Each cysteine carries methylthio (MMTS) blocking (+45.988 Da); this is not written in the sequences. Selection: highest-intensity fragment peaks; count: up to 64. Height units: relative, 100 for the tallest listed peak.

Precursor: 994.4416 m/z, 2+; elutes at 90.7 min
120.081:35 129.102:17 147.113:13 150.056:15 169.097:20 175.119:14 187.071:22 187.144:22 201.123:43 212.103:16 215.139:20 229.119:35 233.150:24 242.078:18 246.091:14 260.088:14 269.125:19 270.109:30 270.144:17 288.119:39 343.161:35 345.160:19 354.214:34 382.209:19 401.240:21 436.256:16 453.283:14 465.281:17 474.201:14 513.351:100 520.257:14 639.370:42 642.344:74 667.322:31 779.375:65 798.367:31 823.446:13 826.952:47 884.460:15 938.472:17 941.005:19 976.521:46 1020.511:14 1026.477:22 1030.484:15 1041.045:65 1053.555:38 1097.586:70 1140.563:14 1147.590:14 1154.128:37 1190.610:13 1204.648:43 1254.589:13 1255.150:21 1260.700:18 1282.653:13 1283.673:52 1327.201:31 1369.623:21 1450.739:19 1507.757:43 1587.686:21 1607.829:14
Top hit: GETISMDDIEVMFQMNK, probability 99%
Modifications: none
Precursor error: -2.5 ppm
Share of listed intensity explained: 18%
Backbone bonds with an ion: 10 of 16
From protein: AUMP (9530002B09Rik, Q9EPV7)
Protein positions: 45-61
Protein's organism: Mus musculus
Observed mass: 1986.869 Da
Residues the ladder does not order: G1-E2, S5-M6, D8-I9, E10-V11, Q14-N16
Labelled peaks: 288.119 b3; 120.081 immonium F; 667.322 y5; 798.367 y6; 270.109 b3-H2O; 1026.477 y8; 187.071 b2; 1587.686 y13; 1369.623 y11; 129.102 y1-H2O; 520.257 y4; 1254.589 y10; 147.113 y1

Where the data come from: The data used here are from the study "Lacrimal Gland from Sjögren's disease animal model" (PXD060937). Species of origin: Mus musculus. Recorded for this sample: material: lacrimal gland; strain: NOR/LtJ (NOD-derived); health: Sjögren's disease model (dry eye); time: 38 weeks of age; extract: urea lysate, S-Trap tryptic digest. Peptides were generated by digestion with trypsin. These are HCD spectra acquired on Orbitrap Fusion ETD.